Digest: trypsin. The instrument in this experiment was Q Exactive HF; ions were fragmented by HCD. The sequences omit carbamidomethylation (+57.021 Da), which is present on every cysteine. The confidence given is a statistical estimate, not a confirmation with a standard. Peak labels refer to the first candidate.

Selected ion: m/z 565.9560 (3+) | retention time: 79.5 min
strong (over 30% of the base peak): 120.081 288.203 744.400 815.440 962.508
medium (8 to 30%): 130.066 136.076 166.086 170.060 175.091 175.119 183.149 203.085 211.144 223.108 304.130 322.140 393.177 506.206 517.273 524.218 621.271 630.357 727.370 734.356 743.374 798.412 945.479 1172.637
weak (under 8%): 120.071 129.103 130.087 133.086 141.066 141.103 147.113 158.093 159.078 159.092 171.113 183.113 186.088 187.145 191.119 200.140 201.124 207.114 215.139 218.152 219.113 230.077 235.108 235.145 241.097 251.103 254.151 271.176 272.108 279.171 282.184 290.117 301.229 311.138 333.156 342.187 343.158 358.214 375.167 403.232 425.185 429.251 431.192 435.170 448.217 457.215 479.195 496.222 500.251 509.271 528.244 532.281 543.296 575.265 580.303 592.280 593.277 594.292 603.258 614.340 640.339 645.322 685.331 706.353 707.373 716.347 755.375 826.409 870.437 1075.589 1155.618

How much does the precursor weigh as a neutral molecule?
From (m/z − 1.00728) × 3 we get 1694.846 Da.

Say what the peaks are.
175.119 (y1) | 288.203 (y2) | 403.232 (y3) | 517.273 (y4) | 630.357 (y5) | 744.400 (y6) | 815.440 (y7) | 962.508 (y8) | 1075.589 (y9) | 1172.637 (y10) | 203.085 (b2) | 290.117 (b3) | 524.218 (b5) | 621.271 (b6) | 734.356 (b7) | 158.093 (y1-NH3) | 271.176 (y2-NH3) | 500.251 (y4-NH3) | 727.370 (y6-NH3) | 798.412 (y7-NH3) | 945.479 (y8-NH3) | 1155.618 (y10-NH3) | 272.108 (b3-H2O) | 435.170 (b4-H2O) | 506.206 (b5-H2O) | 603.258 (b6-H2O) | 716.347 (b7-H2O) | 175.091 (a2) | 496.222 (a5) | 593.277 (a6) | 141.066 (internal AS-H2O) | 159.078 (internal AS) | 183.149 (internal PI-CO) | 186.088 (internal AN) | 191.119 (internal FA-CO) | 207.114 (internal YA-CO) | 211.144 (internal PI) | 219.113 (internal FA) | 223.108 (internal SY-CO) | 230.077 (internal ND) | 235.108 (internal YA) | 251.103 (internal SY) | 282.184 (internal API) | 304.130 (internal ASY-H2O) | 322.140 (internal ASY) | 333.156 (internal FAN) | 358.214 (internal PIF) | 393.177 (internal ASYA) | 429.251 (internal APIF) | 543.296 (internal PIFAN) | 120.081 (immonium F) | 136.076 (immonium Y)

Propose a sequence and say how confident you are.
#1 MASYAPIFANLNDLR (secure)

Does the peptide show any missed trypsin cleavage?
No missed cleavages.

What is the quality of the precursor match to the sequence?
The theoretical m/z is 565.9556, which gives an error of +0.7 ppm.

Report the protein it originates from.
non-reducing end alpha-L-arabinofuranosidase (PBR_0794, D8E0G9), residues 481 to 495.